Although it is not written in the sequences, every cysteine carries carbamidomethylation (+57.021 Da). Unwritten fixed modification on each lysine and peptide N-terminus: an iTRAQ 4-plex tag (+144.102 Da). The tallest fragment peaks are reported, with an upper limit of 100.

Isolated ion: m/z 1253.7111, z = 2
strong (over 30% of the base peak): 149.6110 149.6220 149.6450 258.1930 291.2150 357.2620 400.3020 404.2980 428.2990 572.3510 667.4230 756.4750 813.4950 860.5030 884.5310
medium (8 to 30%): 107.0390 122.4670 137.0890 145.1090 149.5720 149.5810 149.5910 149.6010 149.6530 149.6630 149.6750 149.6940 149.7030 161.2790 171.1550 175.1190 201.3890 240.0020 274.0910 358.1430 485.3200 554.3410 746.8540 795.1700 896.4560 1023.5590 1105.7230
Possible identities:
- LVAGSLAGAIAQSSIYPMEVLK | 0.99
Precursor error: -1.7 ppm
Share of listed intensity explained: 56%
Bonds covered: 12 of 21
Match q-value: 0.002
Precursor neutral mass: 2505.408 Da
Stretches of unproven order: L6-A7, I10-I15, P17-V20
Explained peaks: tag ion (145.1090), b1 (258.1930), y1 (291.2150), b2 (357.2620), internal PME (358.1430), a3 (400.3020), y2 (404.2980), b3 (428.2990), b4 (485.3200), b5-H2O (554.3410), b5 (572.3510), b6-H2O (667.4230), b7 (756.4750), b8 (813.4950), y6 (860.5030), b9 (884.5310), y7 (1023.5590)

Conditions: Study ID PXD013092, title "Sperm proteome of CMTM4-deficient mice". This sample is of Mus musculus origin. Sample details: material: sperm; itraq mix: Cmtm4 knockout and wild type. Digestion of the proteins employed trypsin. Acquisition was done on Q Exactive.